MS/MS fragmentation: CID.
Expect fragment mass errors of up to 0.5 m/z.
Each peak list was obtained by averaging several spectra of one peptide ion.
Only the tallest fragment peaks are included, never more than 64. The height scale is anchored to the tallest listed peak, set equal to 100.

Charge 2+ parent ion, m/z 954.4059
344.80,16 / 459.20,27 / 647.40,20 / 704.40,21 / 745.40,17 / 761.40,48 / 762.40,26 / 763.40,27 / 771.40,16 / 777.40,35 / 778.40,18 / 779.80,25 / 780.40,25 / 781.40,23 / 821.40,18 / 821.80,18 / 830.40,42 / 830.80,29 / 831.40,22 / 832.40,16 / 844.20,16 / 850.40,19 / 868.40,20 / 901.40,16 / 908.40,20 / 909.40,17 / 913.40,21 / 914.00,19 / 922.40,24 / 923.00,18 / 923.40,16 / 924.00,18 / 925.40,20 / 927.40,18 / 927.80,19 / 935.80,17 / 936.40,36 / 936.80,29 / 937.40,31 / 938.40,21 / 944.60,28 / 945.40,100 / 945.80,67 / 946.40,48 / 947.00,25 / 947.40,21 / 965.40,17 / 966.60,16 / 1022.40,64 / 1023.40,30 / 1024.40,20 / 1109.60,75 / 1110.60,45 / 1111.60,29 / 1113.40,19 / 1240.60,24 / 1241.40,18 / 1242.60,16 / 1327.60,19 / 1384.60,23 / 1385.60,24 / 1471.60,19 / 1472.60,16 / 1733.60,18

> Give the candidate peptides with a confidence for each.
{"TFTSSGSMSGGM[Oxidation]GGGMGGGIR": 0.98}

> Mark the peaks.
459.20	y(5)+
647.40	y(7)+
704.40	y(8)+
761.40	y(9)+
762.40	y(9)+ isotope
771.40	a(8)+
779.80	y(18)++
830.40	y(19)++
868.40	b(9)-H2O+
908.40	y(10)+
925.40	b(10)-H2O+
945.40	prec-H2O++
965.40	y(11)+
1022.40	y(12)+
1023.40	y(12)+ isotope
1109.60	y(13)+
1110.60	y(13)+ isotope
1240.60	y(14)+
1241.40	y(14)+ isotope
1327.60	y(15)+
1384.60	y(16)+
1385.60	y(16)+ isotope
1471.60	y(17)+
1472.60	y(17)+ isotope
1733.60	b(20)+

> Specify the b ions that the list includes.
b20.

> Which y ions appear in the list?
y5, y7, y8, y9, y10, y11, y12, y13, y14, y15, y16, y17, y18 and y19.

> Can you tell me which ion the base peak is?
m/z 945.40 is prec-H2O++: the whole peptide after loss of water.

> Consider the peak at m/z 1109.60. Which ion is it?
The identity of the m/z 1109.60 peak is y(13)+: the last 13 residues (SGGMGGGMGGGIR), charge 1+.